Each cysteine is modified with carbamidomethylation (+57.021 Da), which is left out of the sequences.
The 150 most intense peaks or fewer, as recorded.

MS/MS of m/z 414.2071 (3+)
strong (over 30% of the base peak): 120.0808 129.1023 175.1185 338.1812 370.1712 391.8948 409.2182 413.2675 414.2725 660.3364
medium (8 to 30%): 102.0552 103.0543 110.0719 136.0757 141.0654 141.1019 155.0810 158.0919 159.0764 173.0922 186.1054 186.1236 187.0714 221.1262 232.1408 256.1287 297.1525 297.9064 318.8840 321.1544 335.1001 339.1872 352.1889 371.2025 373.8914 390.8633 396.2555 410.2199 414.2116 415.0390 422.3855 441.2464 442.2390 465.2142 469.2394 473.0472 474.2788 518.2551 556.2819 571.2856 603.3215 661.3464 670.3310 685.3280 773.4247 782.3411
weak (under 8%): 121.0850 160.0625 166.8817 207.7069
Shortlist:
* K[GG]QAENFAYR (confidence 99%)
Formula: C54H81N17O17 | Explained intensity: 41% | Cleavages seen: 7 of 8 | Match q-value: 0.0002 | Residues whose order the peaks leave open: K1-Q2
Assigned peaks: y1 (175.1185); y2 (338.1812); y3 (409.2182); y4 (556.2819); y5 (670.3310); b2 (371.2025); b2^2 (186.1054); b3 (442.2390); b4 (571.2856); b5 (685.3280); y1-NH3 (158.0919); y2-NH3 (321.1544); y6-NH3 (782.3411); imm E (102.0552); imm F (120.0808); imm Y (136.0757); imm F 13C (121.0850); y2 13C (339.1872); y3 13C (410.2199)

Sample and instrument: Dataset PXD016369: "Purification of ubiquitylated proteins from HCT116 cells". Organism(s): Homo sapiens. Sample conditions: strain: HCT116; material: cells; health: colon carcinoma; treatment: untreated; dose: 0 M; time: 0 min; extract: di-Gly peptide enrichment of TUBE-captured ubiquitylated proteins. Digestion protease: trypsin. For these measurements the instrument was Q Exactive.